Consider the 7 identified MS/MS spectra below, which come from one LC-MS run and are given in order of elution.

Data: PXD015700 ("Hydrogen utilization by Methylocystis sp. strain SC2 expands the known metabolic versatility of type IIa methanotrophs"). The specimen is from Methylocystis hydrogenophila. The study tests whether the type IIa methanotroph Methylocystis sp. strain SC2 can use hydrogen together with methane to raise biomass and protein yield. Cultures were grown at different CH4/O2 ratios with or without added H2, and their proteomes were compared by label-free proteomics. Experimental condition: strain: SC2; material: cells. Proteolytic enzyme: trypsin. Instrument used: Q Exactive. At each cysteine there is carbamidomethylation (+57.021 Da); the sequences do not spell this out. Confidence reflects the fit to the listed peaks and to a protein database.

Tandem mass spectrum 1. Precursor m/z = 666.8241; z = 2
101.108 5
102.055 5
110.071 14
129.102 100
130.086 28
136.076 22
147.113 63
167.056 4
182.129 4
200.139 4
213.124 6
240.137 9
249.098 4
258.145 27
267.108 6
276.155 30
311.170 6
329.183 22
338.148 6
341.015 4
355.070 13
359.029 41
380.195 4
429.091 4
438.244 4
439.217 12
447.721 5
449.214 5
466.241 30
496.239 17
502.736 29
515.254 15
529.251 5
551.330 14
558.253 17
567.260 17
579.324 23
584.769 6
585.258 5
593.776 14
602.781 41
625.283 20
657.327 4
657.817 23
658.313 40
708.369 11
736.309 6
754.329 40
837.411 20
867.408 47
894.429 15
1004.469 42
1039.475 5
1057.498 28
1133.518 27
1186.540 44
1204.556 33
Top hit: KAEHIEEGYEK, probability 0.99
Monoisotopic mass: 1331.6357 Da | Intensity explained: 91% | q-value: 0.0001
Ion assignments: a1 = 101.108, imm. E = 102.055, imm. H = 110.071, y1-H2O = 129.102, y1-NH3 = 130.086, imm. Y = 136.076, y1 = 147.113, b2-H2O = 182.129, b2 = 200.139, EH-H2O internal = 249.098, y2-H2O = 258.145, EH internal = 267.108, y2 = 276.155, b3-H2O = 311.170, b3 = 329.183, AEH internal = 338.148, EHI internal = 380.195, a4 = 438.244, y3 = 439.217, b8++ = 447.721, b4-NH3 = 449.214, b4 = 466.241, y4 = 496.239, y8++ = 502.736, b9++ = 529.251, a5 = 551.330, y9-H2O++ = 558.253, y9++ = 567.260, b5 = 579.324, b10-H2O++ = 584.769, b10-NH3++ = 585.258, b10++ = 593.776, y10++ = 602.781, y5 = 625.283, prec-H2O++ = 657.817, prec-NH3++ = 658.313, b6 = 708.369, y6-H2O = 736.309, y6 = 754.329, b7 = 837.411, y7 = 867.408, b8 = 894.429, y8 = 1004.469, b9-H2O = 1039.475, b9 = 1057.498, y9 = 1133.518, b10 = 1186.540, y10 = 1204.556

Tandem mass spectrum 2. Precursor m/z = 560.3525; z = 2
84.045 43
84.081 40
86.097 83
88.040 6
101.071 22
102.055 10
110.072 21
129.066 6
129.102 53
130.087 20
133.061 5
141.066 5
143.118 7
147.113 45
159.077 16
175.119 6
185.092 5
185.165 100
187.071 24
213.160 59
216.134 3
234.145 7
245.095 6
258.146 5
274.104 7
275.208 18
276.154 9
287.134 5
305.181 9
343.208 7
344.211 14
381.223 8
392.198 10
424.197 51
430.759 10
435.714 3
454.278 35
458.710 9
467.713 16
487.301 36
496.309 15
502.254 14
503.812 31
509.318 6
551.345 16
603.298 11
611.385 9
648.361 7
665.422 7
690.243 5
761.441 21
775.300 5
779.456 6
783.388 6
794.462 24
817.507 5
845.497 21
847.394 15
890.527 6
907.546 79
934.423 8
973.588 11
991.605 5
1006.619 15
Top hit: IVIERPHKK, probability 0.99
Monoisotopic mass: 1118.6924 Da | Intensity explained: 67% | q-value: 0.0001
Ion assignments: imm. E-H2O = 84.045, imm. K-NH3 = 84.081, imm. L/I = 86.097, imm. E = 102.055, imm. H = 110.072, y1-H2O = 129.102, y1-NH3 = 130.087, y1 = 147.113, a2 = 185.165, b2 = 213.160, y2 = 275.208, y7++ = 454.278, b8++ = 487.301, y8++ = 503.812, y4 = 509.318, prec-H2O++ = 551.345, b5 = 611.385, y5 = 665.422, y6 = 794.462, a7 = 817.507, b7 = 845.497, y7-NH3 = 890.527, y7 = 907.546, b8 = 973.588, y8 = 1006.619
Probable second peptide in the scan: GESPM[Oxidation]TPEEK/2 at m/z 560.74, with b2 = 187.071, b3 = 274.104, y2 = 276.154, y4 = 502.254, y5 = 603.298, y8 = 934.423

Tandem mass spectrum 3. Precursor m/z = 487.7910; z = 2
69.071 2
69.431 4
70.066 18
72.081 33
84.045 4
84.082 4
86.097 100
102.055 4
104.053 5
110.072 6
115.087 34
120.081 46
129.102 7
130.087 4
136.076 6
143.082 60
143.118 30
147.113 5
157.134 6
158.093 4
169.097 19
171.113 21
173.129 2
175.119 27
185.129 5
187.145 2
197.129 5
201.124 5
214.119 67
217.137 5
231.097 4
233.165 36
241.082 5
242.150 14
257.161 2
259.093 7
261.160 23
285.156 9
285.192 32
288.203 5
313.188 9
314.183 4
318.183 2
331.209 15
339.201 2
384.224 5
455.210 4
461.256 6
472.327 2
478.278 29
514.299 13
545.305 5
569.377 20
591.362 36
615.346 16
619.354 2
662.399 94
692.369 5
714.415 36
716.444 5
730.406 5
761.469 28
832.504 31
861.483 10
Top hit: AAAVALFGVR, probability 0.99
Monoisotopic mass: 973.5709 Da | Intensity explained: 75% | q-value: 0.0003
Ion assignments: imm. V = 72.081, imm. L/I = 86.097, a2 = 115.087, imm. F = 120.081, b2 = 143.082, AV-CO internal = 143.118, AL-CO internal = 157.134, y1-NH3 = 158.093, AV internal = 171.113, y1 = 175.119, AL internal = 185.129, b3 = 214.119, LF-CO internal = 233.165, AAV internal = 242.150, y2-NH3 = 257.161, LF internal = 261.160, a4 = 285.192, b4 = 313.188, y3-NH3 = 314.183, LFG internal = 318.183, y3 = 331.209, b5 = 384.224, y4-NH3 = 461.256, y4 = 478.278, y5 = 591.362, y6 = 662.399, y7 = 761.469, y8 = 832.504

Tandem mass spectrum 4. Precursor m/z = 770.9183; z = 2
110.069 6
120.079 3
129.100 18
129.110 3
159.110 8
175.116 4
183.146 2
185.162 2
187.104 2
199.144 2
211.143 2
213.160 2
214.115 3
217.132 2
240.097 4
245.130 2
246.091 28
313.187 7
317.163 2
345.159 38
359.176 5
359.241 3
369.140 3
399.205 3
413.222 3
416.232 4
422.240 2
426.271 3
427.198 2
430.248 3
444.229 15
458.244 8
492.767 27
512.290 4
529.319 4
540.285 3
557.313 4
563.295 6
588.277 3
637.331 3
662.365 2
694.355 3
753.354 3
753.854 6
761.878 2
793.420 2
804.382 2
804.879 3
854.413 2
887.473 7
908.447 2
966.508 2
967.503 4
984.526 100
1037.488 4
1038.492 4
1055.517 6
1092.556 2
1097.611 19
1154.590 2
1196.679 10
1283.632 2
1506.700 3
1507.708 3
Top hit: MNVVLPPQVPFGSR, probability 0.98
Monoisotopic mass: 1539.8232 Da | Intensity explained: 69% | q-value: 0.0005
Ion assignments: imm. F = 120.079, VV internal = 199.144, LP internal = 211.143, VL internal = 213.160, PF-CO internal = 217.132, PF internal = 245.130, b2 = 246.091, NVV internal = 313.187, a3 = 317.163, b3 = 345.159, a4 = 416.232, PPQV internal = 422.240, NVVL internal = 426.271, b4-NH3 = 427.198, b4 = 444.229, y9++ = 492.767, a5 = 529.319, b5-NH3 = 540.285, b5 = 557.313, y5 = 563.295, b6-NH3 = 637.331, y6 = 662.365, y8 = 887.473, y9-H2O = 966.508, y9-NH3 = 967.503, y9 = 984.526, y10 = 1097.611, y11 = 1196.679

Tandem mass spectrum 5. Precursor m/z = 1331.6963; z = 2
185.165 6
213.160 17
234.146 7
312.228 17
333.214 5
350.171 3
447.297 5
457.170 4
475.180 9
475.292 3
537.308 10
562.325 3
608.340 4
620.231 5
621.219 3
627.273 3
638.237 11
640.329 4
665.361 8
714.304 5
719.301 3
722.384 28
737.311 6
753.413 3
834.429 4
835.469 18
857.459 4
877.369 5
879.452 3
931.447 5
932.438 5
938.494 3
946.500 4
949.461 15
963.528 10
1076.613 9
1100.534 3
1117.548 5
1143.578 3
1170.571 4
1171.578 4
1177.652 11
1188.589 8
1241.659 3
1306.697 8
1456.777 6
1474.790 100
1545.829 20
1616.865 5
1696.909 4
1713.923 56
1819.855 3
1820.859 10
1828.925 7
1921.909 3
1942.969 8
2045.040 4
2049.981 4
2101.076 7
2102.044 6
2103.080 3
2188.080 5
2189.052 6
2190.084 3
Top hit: IVVYSGTNDPAAPAETLQLGGAGFVSK, probability 0.90
Monoisotopic mass: 2661.3650 Da | Intensity explained: 80% | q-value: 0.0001
Ion assignments: a2 = 185.165, b2 = 213.160, y2 = 234.146, b3 = 312.228, y3 = 333.214, VYS internal = 350.171, a4 = 447.297, b4 = 475.292, y5 = 537.308, b5 = 562.325, y6 = 608.340, PAETLQ internal = 640.329, y7 = 665.361, y8 = 722.384, b8 = 834.429, y9 = 835.469, y18++ = 857.459, b9-H2O = 931.447, b9-NH3 = 932.438, y10-NH3 = 946.500, b9 = 949.461, y10 = 963.528, y11 = 1076.613, b11-NH3 = 1100.534, b11 = 1117.548, b12-H2O = 1170.571, b12-NH3 = 1171.578, y12 = 1177.652, b12 = 1188.589, y13 = 1306.697, y15-H2O = 1456.777, y15 = 1474.790, y16 = 1545.829, y17 = 1616.865, y18-NH3 = 1696.909, y18 = 1713.923, y19 = 1828.925, y20 = 1942.969, y22 = 2101.076, y23 = 2188.080

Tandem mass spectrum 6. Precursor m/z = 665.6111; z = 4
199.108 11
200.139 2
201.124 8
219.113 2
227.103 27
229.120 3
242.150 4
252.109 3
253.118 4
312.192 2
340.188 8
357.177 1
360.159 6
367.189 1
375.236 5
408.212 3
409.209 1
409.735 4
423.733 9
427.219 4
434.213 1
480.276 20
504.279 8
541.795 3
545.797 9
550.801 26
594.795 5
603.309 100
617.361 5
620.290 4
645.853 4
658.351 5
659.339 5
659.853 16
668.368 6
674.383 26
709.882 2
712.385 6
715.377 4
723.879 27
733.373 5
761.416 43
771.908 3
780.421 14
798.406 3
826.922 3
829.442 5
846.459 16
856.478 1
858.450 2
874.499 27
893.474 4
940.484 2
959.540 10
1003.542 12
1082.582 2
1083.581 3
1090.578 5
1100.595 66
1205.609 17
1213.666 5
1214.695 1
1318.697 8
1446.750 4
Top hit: NHRPDLILMDIQLPEISGLEVTR, probability 0.99
Monoisotopic mass: 2658.4163 Da | Intensity explained: 89% | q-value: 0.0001
Ion assignments: PE-CO internal = 199.108, IS internal = 201.124, PE internal = 227.103, DL internal = 229.120, IQ internal = 242.150, b2 = 252.109, LPE internal = 340.188, DIQ internal = 357.177, LMD internal = 360.159, b6++ = 367.189, y3 = 375.236, b3 = 408.212, b7++ = 423.733, PEIS internal = 427.219, b8++ = 480.276, y4 = 504.279, y10-H2O++ = 541.795, b9++ = 545.797, y10++ = 550.801, b10-NH3++ = 594.795, b10++ = 603.309, y5 = 617.361, b5 = 620.290, b11++ = 659.853, y6 = 674.383, b12++ = 723.879, b6 = 733.373, y7 = 761.416, b13-NH3++ = 771.908, b13++ = 780.421, b7 = 846.459, y8 = 874.499, b15++ = 893.474, b8 = 959.540, y9 = 1003.542, y10-H2O = 1082.582, b9 = 1090.578, y10 = 1100.595, b10 = 1205.609, b11 = 1318.697, b12 = 1446.750

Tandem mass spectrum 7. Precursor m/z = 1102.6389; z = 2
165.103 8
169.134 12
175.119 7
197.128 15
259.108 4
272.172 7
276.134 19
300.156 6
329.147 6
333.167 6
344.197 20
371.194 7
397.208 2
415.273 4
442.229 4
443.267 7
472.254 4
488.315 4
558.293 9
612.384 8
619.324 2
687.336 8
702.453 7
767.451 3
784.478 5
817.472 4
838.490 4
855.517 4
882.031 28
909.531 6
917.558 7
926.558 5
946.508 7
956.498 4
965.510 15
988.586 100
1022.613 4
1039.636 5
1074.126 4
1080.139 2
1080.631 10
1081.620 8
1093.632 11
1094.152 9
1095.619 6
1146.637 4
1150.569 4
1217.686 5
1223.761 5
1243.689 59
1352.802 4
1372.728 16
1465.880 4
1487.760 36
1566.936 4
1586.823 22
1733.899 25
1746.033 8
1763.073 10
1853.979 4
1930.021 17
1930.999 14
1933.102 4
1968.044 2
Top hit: LDAAAPVTIEALLAAGVVTRPR, probability 0.98
Monoisotopic mass: 2203.2689 Da | Intensity explained: 38% | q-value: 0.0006
Ion assignments: y1 = 175.119, y2 = 272.172, b3 = 300.156, DAAA internal = 329.147, b4 = 371.194, b5 = 442.229, y12++ = 612.384, y7-NH3 = 767.451, y7 = 784.478, y8-NH3 = 838.490, y8 = 855.517, y17++ = 882.031, y9-NH3 = 909.531, y18++ = 917.558, y9 = 926.558, y20++ = 988.586, y10-NH3 = 1022.613, y10 = 1039.636, prec-H2O++ = 1093.632, y12 = 1223.761, y13 = 1352.802, y14 = 1465.880, y15 = 1566.936, y17-NH3 = 1746.033, b20 = 1933.102
Probable second peptide in the scan: FQPVFVDEPTVEDTISILR/2 at m/z 1103.07, with b2 = 276.134, b4 = 472.254, b5 = 619.324, y6 = 702.453, y10 = 1146.637, y11 = 1243.689, y12 = 1372.728, y13 = 1487.760, y14 = 1586.823, y15 = 1733.899, y17 = 1930.021